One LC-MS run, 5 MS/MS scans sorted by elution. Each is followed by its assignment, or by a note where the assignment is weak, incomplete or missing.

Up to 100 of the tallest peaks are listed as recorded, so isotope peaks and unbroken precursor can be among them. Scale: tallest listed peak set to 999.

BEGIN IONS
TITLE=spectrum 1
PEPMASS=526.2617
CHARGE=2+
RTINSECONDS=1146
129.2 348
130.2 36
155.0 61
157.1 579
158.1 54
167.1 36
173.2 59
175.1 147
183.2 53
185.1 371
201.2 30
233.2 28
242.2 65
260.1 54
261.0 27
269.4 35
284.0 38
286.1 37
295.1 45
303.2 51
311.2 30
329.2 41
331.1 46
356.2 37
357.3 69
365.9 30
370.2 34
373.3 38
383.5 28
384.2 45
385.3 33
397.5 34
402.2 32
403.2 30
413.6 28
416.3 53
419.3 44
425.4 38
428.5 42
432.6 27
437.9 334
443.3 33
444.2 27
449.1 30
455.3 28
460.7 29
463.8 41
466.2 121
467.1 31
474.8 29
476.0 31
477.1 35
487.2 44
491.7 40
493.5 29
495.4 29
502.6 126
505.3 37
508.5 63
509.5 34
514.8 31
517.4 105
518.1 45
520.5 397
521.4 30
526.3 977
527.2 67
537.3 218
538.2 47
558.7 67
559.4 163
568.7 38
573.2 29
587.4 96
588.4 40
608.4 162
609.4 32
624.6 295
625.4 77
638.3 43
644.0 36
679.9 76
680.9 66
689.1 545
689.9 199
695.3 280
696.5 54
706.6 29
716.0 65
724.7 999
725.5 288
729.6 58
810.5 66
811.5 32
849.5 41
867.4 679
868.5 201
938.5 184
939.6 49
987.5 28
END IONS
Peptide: AGLDATSFNR [very low, 35%]
Annotated peaks: 157.1 y1-H2O | 129.2 b2 | 624.6 y5 | 695.3 y6 | 175.1 y1 | 517.4 prec-H2O^2 | 625.4 y5+i | 357.3 b4 | 242.2 b3 | 696.5 y6+i | 419.3 y3-NH3 | 329.2 a4 | 505.3 y4-H2O

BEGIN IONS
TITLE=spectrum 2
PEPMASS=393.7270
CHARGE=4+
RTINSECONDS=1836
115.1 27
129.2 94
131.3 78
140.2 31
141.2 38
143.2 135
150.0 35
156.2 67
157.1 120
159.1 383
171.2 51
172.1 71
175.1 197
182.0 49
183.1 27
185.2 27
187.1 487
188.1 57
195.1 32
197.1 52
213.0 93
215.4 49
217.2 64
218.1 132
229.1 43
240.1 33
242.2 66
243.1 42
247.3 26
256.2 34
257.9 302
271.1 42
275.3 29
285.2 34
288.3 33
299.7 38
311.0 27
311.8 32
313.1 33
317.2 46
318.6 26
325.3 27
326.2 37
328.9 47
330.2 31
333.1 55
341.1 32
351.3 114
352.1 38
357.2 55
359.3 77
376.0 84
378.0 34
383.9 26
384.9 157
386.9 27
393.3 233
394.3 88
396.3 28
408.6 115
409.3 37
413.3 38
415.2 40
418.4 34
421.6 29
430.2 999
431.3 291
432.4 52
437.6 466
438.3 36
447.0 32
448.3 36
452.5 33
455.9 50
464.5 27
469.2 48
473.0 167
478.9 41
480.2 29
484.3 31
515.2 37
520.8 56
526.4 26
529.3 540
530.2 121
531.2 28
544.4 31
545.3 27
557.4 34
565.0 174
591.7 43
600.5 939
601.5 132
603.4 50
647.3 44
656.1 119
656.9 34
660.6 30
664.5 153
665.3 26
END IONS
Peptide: no reliable match

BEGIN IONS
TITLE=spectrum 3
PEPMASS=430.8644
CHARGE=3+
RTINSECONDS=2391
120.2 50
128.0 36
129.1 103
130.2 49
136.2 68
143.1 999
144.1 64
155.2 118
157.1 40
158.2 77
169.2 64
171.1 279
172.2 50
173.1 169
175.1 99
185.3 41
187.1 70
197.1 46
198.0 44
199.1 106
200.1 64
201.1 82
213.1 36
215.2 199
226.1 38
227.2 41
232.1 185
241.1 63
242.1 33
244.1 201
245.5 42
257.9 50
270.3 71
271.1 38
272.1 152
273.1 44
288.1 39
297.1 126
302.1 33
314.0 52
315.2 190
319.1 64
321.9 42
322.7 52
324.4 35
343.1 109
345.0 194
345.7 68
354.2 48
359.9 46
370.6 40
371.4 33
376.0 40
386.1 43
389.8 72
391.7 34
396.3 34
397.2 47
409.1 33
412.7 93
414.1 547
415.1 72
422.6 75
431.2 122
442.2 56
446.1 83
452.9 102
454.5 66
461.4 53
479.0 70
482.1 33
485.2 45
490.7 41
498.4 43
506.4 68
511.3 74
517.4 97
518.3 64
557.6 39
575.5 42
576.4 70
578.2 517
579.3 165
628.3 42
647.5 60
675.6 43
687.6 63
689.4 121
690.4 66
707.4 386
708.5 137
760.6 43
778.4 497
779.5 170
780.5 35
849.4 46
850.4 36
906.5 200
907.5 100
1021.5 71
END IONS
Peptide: unassigned

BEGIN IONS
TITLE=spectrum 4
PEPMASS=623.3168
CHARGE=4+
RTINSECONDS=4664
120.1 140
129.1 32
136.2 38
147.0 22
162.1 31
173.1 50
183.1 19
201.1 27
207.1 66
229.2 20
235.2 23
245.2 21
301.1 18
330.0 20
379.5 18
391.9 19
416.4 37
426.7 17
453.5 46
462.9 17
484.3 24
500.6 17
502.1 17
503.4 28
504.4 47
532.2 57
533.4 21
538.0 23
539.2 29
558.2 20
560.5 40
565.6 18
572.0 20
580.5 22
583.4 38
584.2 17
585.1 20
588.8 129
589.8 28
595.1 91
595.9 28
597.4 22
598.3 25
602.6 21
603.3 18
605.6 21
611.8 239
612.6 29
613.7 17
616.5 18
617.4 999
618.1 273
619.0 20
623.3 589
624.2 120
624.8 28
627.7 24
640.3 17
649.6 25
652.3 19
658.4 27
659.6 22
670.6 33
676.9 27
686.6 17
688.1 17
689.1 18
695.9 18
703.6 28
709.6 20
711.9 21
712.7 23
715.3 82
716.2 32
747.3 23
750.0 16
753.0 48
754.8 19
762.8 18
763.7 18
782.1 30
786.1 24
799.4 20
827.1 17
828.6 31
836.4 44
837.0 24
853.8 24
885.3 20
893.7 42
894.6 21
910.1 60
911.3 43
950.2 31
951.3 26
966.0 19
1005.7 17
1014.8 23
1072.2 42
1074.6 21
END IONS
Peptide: FSLDELNQLDKIYEDKTYQK [high, 95%]
Annotated peaks: 120.1 Imm-F | 715.3 y17^3 | 207.1 a2 | 836.4 y13^2 | 1072.2 y17^2 | 136.2 Imm-Y | 950.2 y15^2 | 539.2 y4 | 658.4 y10^2 | 235.2 b2 | 147.0 y1 | 1074.6 y8

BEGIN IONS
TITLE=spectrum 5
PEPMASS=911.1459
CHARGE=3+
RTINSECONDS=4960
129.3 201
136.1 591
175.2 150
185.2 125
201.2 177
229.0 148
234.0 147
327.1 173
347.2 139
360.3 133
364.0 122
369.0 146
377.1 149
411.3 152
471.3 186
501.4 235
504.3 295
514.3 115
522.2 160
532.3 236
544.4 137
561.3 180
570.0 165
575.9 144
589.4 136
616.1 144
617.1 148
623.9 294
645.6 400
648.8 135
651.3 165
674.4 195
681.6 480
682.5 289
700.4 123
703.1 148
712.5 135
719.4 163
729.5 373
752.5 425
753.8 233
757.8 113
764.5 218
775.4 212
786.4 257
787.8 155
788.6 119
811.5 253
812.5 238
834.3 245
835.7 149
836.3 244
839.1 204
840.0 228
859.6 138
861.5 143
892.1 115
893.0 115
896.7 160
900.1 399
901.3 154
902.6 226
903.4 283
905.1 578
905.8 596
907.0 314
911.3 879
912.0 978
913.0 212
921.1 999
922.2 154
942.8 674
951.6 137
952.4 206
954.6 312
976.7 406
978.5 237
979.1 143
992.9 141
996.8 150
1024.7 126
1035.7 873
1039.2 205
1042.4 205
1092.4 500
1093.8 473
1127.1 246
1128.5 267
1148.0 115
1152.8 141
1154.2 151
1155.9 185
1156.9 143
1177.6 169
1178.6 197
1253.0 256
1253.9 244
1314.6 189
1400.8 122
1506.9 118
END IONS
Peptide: no confident match

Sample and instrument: Material from Methylorubrum extorquens PA1 was analysed. The sample: strain: PA1; material: bacterial cells; setting: in planta (Arabidopsis thaliana phyllosphere). Protein cleavage by trypsin. How were the spectra acquired? On Orbitrap Fusion, using HCD. The fragment scans are low resolution (about ±0.5 m/z).